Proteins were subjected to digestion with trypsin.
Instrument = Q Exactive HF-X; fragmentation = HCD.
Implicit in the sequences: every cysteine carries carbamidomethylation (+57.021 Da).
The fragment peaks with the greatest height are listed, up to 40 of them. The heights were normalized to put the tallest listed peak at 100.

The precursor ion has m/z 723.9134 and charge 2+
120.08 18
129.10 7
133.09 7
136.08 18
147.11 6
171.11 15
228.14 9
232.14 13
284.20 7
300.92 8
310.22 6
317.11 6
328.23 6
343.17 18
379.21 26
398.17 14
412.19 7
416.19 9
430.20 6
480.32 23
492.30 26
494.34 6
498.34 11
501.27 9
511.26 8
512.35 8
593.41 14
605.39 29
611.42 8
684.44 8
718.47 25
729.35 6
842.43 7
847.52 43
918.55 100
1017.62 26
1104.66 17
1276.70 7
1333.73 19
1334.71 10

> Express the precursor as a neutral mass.
The neutral mass is 1445.812 Da, from (m/z − 1.00728) × 2.

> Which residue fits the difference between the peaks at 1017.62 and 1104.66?
Subtraction gives 87.04, which matches the residue mass of serine (S) (87.03).

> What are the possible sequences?
IGGN(deam)SVAEIIIFGR
Estimated probability: 0.99

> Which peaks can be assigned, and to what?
[(120.08, "imm. F"), (171.11, "b2"), (228.14, "b3"), (232.14, "y2"), (317.11, "internal-GGN(deam)S"), (343.17, "b4"), (379.21, "y3"), (412.19, "b5-H2O"), (430.20, "b5"), (492.30, "y4"), (511.26, "b6-H2O"), (605.39, "y5"), (718.47, "y6"), (729.35, "b8"), (842.43, "b9"), (847.52, "y7"), (918.55, "y8"), (1017.62, "y9"), (1104.66, "y10"), (1276.70, "y12"), (1333.73, "y13")]